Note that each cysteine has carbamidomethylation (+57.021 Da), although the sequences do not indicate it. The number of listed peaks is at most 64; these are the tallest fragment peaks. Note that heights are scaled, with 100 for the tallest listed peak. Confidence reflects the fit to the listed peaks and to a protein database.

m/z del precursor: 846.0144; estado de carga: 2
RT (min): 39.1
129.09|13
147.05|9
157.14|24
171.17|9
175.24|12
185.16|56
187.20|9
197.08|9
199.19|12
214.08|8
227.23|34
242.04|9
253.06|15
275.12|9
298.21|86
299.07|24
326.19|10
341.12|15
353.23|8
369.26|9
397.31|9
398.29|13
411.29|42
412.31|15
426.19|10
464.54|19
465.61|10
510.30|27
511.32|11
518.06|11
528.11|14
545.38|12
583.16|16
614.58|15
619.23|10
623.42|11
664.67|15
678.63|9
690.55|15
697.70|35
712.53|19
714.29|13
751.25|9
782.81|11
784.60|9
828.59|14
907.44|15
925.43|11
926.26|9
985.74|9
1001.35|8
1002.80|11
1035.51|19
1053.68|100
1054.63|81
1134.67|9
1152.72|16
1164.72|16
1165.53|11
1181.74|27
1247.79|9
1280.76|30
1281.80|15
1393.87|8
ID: ALILVQPEDRPALKK (near certain, 99%)
Chemical formula: C77H135N21O21
Monoisotopic mass: 1690.0141 Da
Error: +0.1 ppm
Intensity explained: 52%
Protein's organism: Mycolicibacterium smegmatis
Precursor neutral mass: 1690.014 Da
Stretches of unproven order: A1-L2, P7-D9, R10-L13
Fragment ions: y1-H2O+ at 129.09; y1+ at 147.05; a2+ at 157.14; b2+ at 185.16; y2+ at 275.12; b3+ at 298.21; b4+ at 411.29; b4+ isotope at 412.31; b5+ at 510.30; b5+ isotope at 511.32; y12++ at 697.70; y6+ at 712.53; y9+ at 1053.68; y9+ isotope at 1054.63; y10+ at 1181.74; y11+ at 1280.76; y11+ isotope at 1281.80; y12+ at 1393.87

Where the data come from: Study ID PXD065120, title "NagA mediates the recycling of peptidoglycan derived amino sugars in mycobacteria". The sample material stems from Mycolicibacterium smegmatis. Sample conditions: material: whole cells; medium: Middlebrook 7H9; time: mid-exponential phase (OD600 0.8); genotype: nagA deletion mutant. The digest was prepared with trypsin. Run on Orbitrap Fusion. Low-resolution MS/MS; allow 0.5 m/z on fragment masses.